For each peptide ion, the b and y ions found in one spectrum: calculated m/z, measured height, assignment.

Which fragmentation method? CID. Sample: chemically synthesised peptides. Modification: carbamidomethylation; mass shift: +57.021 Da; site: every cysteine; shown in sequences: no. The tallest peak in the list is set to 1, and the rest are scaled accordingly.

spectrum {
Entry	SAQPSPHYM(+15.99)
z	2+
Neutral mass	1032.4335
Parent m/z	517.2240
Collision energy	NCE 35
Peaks
747.31;1.000 "y6"
438.19;0.339 "y7(2+)"
287.14;0.119 "b3"
563.23;0.059 "y4"
868.39;0.054 "b8"
471.22;0.026 "b5"
159.08;0.023 "b2"
166.05;0.022 "y1"
650.26;0.022 "y5"
374.16;0.021 "y6(2+)"
875.37;0.015 "y7"
466.18;0.012 "y3"
434.70;0.012 "b8(2+)"
568.27;0.011 "b6"
329.12;0.010 "y2"
705.33;0.010 "b7"
384.19;0.010 "b4"
473.71;0.009 "y8(2+)"
325.63;0.006 "y5(2+)"
282.12;0.004 "y4(2+)"
353.17;0.002 "b7(2+)"
}

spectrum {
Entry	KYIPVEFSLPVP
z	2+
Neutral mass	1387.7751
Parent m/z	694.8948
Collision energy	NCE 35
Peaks
637.36;1.000 "b11(2+)"
1273.72;0.697 "b11"
984.54;0.629 "y9"
1077.60;0.571 "b9"
405.25;0.396 "b3"
587.83;0.218 "b10(2+)"
659.38;0.155 "y6"
312.19;0.148 "y3"
601.37;0.142 "b5"
1174.65;0.125 "b10"
730.41;0.118 "b6"
877.48;0.112 "b7"
502.30;0.084 "b4"
425.28;0.083 "y4"
215.14;0.072 "y2"
512.31;0.050 "y5"
887.49;0.046 "y8"
788.42;0.039 "y7"
964.51;0.025 "b8"
1097.62;0.020 "y10"
292.17;0.019 "b2"
539.30;0.016 "b9(2+)"
482.76;0.015 "b8(2+)"
}

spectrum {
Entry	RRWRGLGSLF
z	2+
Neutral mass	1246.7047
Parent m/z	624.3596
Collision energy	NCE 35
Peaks
541.82;1.000 "b9(2+)"
485.28;0.131 "b8(2+)"
1082.63;0.125 "b9"
593.33;0.101 "y6"
468.26;0.085 "y8(2+)"
825.50;0.081 "b6"
536.31;0.068 "y5"
935.51;0.065 "y8"
712.41;0.054 "b5"
313.21;0.053 "b2"
969.55;0.047 "b8"
279.17;0.045 "y2"
749.43;0.044 "y7"
423.22;0.035 "y4"
655.39;0.031 "b4"
546.31;0.029 "y9(2+)"
499.29;0.017 "b3"
413.25;0.016 "b6(2+)"
882.52;0.012 "b7"
1091.61;0.007 "y9"
366.20;0.006 "y3"
375.22;0.006 "y7(2+)"
}

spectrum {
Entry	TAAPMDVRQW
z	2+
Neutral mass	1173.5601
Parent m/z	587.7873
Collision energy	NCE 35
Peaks
466.23;1.000 "y7(2+)"
501.74;0.768 "y8(2+)"
931.45;0.400 "y7"
485.74;0.137 "b9(2+)"
244.13;0.121 "b3"
489.26;0.111 "y3"
205.10;0.083 "y1"
703.35;0.074 "y5"
1002.48;0.062 "y8"
970.48;0.058 "b9"
686.32;0.054 "b7"
842.42;0.050 "b8"
472.22;0.040 "b5"
173.09;0.035 "b2"
834.39;0.026 "y6"
333.16;0.018 "y2"
341.18;0.015 "b4"
417.70;0.015 "y6(2+)"
537.26;0.008 "y9(2+)"
421.71;0.005 "b8(2+)"
1073.52;0.002 "y9"
587.25;0.001 "b6"
352.18;0.001 "y5(2+)"
}

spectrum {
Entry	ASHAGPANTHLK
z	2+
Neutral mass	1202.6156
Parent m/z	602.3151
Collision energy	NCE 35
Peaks
523.28;1.000 "y10(2+)"
837.46;0.839 "y8"
908.49;0.358 "y9"
780.44;0.351 "y7"
367.17;0.249 "b4"
296.14;0.199 "b3"
566.80;0.184 "y11(2+)"
424.19;0.175 "b5"
260.20;0.168 "y2"
529.26;0.161 "b11(2+)"
592.28;0.116 "b7"
498.30;0.069 "y4"
472.72;0.060 "b10(2+)"
397.26;0.059 "y3"
944.43;0.046 "b10"
807.37;0.044 "b9"
521.25;0.034 "b6"
1057.52;0.028 "b11"
706.33;0.028 "b8"
454.75;0.025 "y9(2+)"
612.35;0.016 "y5"
419.23;0.015 "y8(2+)"
}

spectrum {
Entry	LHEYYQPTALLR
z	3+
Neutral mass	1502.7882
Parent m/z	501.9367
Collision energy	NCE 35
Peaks
417.69;1.000 "b6(2+)"
670.42;0.623 "y6"
335.72;0.451 "y6(2+)"
834.38;0.237 "b6"
706.32;0.119 "b5"
472.32;0.096 "y4"
516.74;0.094 "b8(2+)"
251.15;0.090 "b2"
543.26;0.073 "b4"
695.86;0.064 "y11(2+)"
401.29;0.051 "y3"
466.22;0.050 "b7(2+)"
353.66;0.042 "b5(2+)"
552.26;0.037 "b9(2+)"
573.37;0.033 "y5"
399.75;0.032 "y7(2+)"
380.19;0.024 "b3"
288.20;0.021 "y2"
608.80;0.019 "b10(2+)"
665.35;0.016 "b11(2+)"
175.12;0.015 "y1"
272.13;0.015 "b4(2+)"
201.15;0.007 "y3(2+)"
481.28;0.006 "y8(2+)"
627.33;0.004 "y10(2+)"
798.48;0.002 "y7"
931.43;0.002 "b7"
236.67;0.001 "y4(2+)"
1103.52;0.001 "b9"
562.81;0.001 "y9(2+)"
1124.61;0.001 "y9"
1216.60;0.001 "b10"
287.19;0.001 "y5(2+)"
1032.48;0.001 "b8"
}

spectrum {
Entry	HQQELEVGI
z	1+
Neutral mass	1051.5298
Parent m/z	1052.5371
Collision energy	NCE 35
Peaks
864.42;1.000 "b7"
765.35;0.417 "b6"
921.44;0.254 "b8"
636.31;0.149 "b5"
523.23;0.074 "b4"
787.42;0.032 "y7"
915.48;0.031 "y8"
394.18;0.013 "b3"
417.23;0.003 "y4"
659.36;0.002 "y6"
530.32;0.002 "y5"
}